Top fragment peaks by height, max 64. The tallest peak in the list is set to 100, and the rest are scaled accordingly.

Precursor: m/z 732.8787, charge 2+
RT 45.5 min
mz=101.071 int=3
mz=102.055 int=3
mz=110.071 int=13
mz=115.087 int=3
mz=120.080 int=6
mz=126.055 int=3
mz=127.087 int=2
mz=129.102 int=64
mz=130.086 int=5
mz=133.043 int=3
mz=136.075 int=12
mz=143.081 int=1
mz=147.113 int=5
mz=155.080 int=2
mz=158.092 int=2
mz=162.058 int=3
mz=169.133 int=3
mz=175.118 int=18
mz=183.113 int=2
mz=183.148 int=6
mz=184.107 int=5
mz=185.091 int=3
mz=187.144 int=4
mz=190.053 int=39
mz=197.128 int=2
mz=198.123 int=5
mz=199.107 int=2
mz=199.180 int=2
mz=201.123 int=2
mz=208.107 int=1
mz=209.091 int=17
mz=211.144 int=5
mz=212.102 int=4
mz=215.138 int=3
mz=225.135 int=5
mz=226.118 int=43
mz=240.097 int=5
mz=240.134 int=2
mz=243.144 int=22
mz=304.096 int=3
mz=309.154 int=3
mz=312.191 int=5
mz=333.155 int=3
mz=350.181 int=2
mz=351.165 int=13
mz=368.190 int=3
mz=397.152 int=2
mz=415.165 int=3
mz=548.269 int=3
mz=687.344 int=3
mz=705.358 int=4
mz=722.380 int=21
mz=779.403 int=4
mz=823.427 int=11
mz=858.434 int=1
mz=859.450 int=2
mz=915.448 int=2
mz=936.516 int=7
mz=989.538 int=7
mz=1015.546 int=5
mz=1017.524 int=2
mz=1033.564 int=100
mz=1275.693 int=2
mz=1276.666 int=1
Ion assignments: y1 +R = 175.118, y6 = 722.380, y7 +T = 823.427, y8 +I = 936.516, y9 +P = 1033.564, y11 +NK = 1275.693, b1 +(+42.01)-M(+15.99) = 190.053, b2 +N = 304.096, y1-NH3 = 158.092, y6-NH3 = 705.358, y9-H2O = 1015.546, b2-CH4SO = 240.097, b3-CH4SO = 368.190, b3-NH3 = 415.165, a1 = 162.058, int(PI-CO) = 183.148, int(PS) = 185.091, int(IT-CO) = 187.144, int(IT-H2O) = 197.128, int(TP) = 199.107, int(PI) = 211.144, int(IT) = 215.138, int(NK) = 243.144, int(PIT) = 312.191, int(PSTYV) = 548.269, imm(Y) = 136.075
Proposed sequence: (+42.01)-M(+15.99)NKPITPSTYVR
Confidence in the match: 99%
Mods: acetylation on the N-terminus and oxidation on M1
Precursor mass error: -1.0 ppm
Explained intensity: 54%
Protein's organism: Homo sapiens
Observed mass: 1463.743 Da

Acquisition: Biological source: Homo sapiens. Sample conditions: strain: HUVEC (primary human umbilical vein endothelial cells); material: endothelial cells; treatment: interleukin 1-beta; extract: cytoplasmic fraction; method: Q Exactive, data-dependent acquisition, label-free. Proteins were cut into peptides with trypsin. The peptide ions were fragmented by HCD.